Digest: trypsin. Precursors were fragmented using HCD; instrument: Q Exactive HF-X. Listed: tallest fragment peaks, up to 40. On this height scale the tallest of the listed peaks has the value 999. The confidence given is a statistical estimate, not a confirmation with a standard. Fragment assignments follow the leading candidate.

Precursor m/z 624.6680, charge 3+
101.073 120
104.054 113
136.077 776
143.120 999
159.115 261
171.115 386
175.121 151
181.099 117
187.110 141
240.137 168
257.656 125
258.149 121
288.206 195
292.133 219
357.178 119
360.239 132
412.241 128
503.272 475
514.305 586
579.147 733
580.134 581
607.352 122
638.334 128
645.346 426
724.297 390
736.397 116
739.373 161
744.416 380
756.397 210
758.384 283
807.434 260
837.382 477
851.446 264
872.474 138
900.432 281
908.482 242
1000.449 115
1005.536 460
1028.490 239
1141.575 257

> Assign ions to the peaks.
| m/z | ion |
|---|---|
| 175.121 | y1 |
| 360.239 | y3 |
| 638.334 | y5 |
| 900.432 | y7 |
| 1028.490 | y8 |
| 1141.575 | y9 |
| 758.384 | y13++ |
| 171.115 | b2 |
| 258.149 | b3 |
| 240.137 | b3-H2O |
| 143.120 | a2 |
| 101.073 | immonium Q |
| 136.077 | immonium Y |

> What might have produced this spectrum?
GISVTSSVLQFDYDGKR, 90%

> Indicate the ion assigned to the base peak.
The peak at m/z 143.120 is assigned to a2, which represents the first 2 residues (GI), charge 1+, minus CO.

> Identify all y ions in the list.
y1, y3, y5, y7, y8, y9 and y13.

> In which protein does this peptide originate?
Peptide chain release factor 3 (prfC, A0AB35FXF5, Leuconostoc gelidum), residues 65 to 81; the same sequence is also encoded elsewhere (other genes: 1).